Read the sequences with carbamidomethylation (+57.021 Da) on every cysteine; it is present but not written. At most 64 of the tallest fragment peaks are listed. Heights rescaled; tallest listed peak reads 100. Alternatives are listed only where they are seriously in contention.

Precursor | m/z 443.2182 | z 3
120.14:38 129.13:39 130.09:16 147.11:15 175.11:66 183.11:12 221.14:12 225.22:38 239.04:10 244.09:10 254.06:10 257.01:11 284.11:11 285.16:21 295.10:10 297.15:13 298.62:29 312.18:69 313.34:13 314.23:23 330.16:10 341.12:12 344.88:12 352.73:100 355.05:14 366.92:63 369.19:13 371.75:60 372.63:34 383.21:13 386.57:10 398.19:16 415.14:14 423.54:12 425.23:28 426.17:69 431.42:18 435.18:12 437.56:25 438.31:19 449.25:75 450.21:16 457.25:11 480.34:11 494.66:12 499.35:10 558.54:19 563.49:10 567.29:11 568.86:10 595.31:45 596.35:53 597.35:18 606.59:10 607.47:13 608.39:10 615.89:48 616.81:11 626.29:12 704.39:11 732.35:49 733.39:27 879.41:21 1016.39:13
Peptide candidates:
1. PDRPEHFHHR (confidence 99%)
Mods: none
Elemental formula: C58H82N22O15
Precursor error: -0.2 ppm
Matched intensity: 48%
Precursor neutral mass: 1326.633 Da
Termini: one end was not made by the enzyme
Stretches of unproven order: P4-E5
Ions assigned:
120.14 38 imm(F)
129.13 39 none
130.09 16 none
147.11 15 none
175.11 66 y(1)
183.11 12 none
221.14 12 none
225.22 38 y(3)++
239.04 10 none
244.09 10 none
254.06 10 none
257.01 11 none
284.11 11 none
285.16 21 none
295.10 10 none
297.15 13 none
298.62 29 b(5)++ or y(4)++
312.18 69 y(2)
313.34 13 none
314.23 23 none
330.16 10 none
341.12 12 a(3)
344.88 12 none
352.73 100 none
355.05 14 none
366.92 63 b(6)++
369.19 13 b(3)
371.75 60 none
372.63 34 none
383.21 13 none
386.57 10 none
398.19 16 none
415.14 14 none
423.54 12 none
425.23 28 none
426.17 69 none
431.42 18 none
435.18 12 none
437.56 25 parent-H2O+++
438.31 19 a(4)
449.25 75 y(3)
450.21 16 y(3) 13C
457.25 11 none
480.34 11 y(7)++
494.66 12 none
499.35 10 none
558.54 19 y(8)++
563.49 10 none
567.29 11 none
568.86 10 none
595.31 45 b(5)
596.35 53 y(4)
597.35 18 y(4) 13C
606.59 10 none
607.47 13 none
608.39 10 none
615.89 48 y(9)++
616.81 11 none
626.29 12 none
704.39 11 none
732.35 49 b(6)
733.39 27 none
879.41 21 b(7)
1016.39 13 b(8)

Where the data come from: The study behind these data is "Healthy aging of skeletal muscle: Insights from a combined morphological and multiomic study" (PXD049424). The sample comes from Homo sapiens. The sample: material: skeletal muscle biopsy; clinical group: healthy (no neuromuscular disorder); extract: whole tissue protein lysate, tryptic digest. Digest: trypsin. MS2 spectra: HCD, acquired on Orbitrap Fusion Lumos. Fragment masses are of low resolution, good to about 0.5 m/z.